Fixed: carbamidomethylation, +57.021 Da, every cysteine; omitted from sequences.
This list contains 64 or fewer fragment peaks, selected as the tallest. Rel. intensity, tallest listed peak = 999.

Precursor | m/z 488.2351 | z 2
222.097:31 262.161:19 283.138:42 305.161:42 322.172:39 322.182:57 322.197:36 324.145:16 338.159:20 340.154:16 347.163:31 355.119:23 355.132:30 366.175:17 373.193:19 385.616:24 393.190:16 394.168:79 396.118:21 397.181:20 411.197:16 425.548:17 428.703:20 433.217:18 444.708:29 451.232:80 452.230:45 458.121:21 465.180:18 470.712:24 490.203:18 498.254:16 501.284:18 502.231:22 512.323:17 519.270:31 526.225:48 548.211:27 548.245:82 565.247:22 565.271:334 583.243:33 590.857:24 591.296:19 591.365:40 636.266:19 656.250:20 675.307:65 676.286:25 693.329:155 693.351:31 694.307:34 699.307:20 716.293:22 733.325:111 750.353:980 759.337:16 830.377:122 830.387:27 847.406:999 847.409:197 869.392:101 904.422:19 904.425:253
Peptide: AGPGQNEFR, 0.99
Modifications: none
Theoretical neutral mass: 974.4570 Da
Precursor error: -1.4 ppm
Share of listed intensity explained: 73%
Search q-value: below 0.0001
Protein match: DEAD-box ATP-dependent RNA helicase RhpA (CCNA_00878, A0A0H3C5T6)
Residues: 451-459
Order taken from the database: F8-R9
Interpreted peaks:
mz,ion
322.18,y(2)+
451.23,y(3)+
565.27,y(4)+
693.33,y(5)+
347.16,y(5)++
750.35,y(6)+
847.41,y(7)+
904.43,y(8)+
283.14,b(4)+
411.20,b(5)+
305.16,y(2)-NH3+
433.22,y(3)-H2O+
548.25,y(4)-NH3+
338.16,y(5)-H2O++
733.33,y(6)-NH3+
830.38,y(7)-NH3+
393.19,b(5)-H2O+
394.17,b(5)-NH3+
636.27,b(7)-H2O+
397.18,int PGQN
526.23,int PGQNE

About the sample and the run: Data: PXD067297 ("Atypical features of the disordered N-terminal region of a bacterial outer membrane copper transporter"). Biological source: Caulobacter vibrioides NA1000. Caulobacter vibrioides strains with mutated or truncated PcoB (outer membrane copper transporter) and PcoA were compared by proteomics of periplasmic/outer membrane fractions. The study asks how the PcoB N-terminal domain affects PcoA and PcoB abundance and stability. The sample: strain: NA1000; medium: PYE. Proteolysis was carried out with trypsin. The mass spectrometer was timsTOF Pro.